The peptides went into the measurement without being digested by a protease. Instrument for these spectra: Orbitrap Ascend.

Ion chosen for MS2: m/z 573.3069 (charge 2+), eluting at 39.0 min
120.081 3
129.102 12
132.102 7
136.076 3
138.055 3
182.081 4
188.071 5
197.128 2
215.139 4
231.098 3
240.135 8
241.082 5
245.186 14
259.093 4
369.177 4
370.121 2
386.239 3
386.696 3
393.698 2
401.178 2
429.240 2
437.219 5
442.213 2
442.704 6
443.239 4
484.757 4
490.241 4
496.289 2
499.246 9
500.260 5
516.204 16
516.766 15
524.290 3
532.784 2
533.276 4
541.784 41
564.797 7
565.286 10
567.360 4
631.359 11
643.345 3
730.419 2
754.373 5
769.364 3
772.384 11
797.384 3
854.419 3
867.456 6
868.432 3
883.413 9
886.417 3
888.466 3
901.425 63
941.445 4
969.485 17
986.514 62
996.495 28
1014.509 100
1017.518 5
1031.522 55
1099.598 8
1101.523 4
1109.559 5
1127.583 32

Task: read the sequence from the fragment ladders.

The precursor has m/z 573.3069 and charge 2+, which gives a neutral mass of 1144.599 Da.

y ions read from the C-terminal end; the starting point is water plus a proton (19.018):
y1 132.102: +113.084 = L/I
y2 245.186: +113.084 = L/I
y(n) 888.466: +643.280 = a gap (residues unknown)
y(n) 1017.518: +129.052 = E
From the last y ion up to MH+: 128.09 = K

b ladder (N-terminus first), start = proton (1.007):
b(n) 386.239: +385.232 = a gap (residues unknown)
b(n) 643.345: +257.106 = perhaps A + W, or E + Q (order unknown)
b(n) 772.384: +129.039 = E
b(n) 901.425: +129.041 = E
b(n) 1014.509: +113.084 = L/I
Gap between the last b ion and the whole peptide (MH+, less water): 113.09 = L/I

Across the two ladders, b 386.239 to the complement of y 888.466: 128.09 = K

Reading, N- to C-terminus: KEK[gap 257.106]EELL (unresolved stretches are given as masses). Leu and Ile weigh the same, so both are written L.

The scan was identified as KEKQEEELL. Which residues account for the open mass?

257.106 = QE (calculated 257.101)
The whole peptide comes to 1144.598 Da, against 1144.599 measured.

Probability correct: 99%
Fragment ions:
ion	m/z
y1 +L	132.102
y2 +L	245.186
y7	888.466
y8 +E	1017.518
b3 +KEK	386.239
b5 +QE	643.345
b6 +E	772.384
b6++	386.696
b7 +E	901.425
b8 +L	1014.509
b2-H2O	240.135
b4-H2O	496.289
b6-H2O	754.373
b7-H2O	883.413
b7-H2O++	442.213
b7-NH3++	442.704
b8-H2O	996.495
b8-NH3++	499.246
a8	986.514
parent-NH3++	564.797
internal EE-CO	231.098
internal EE-H2O	241.082
internal EE	259.093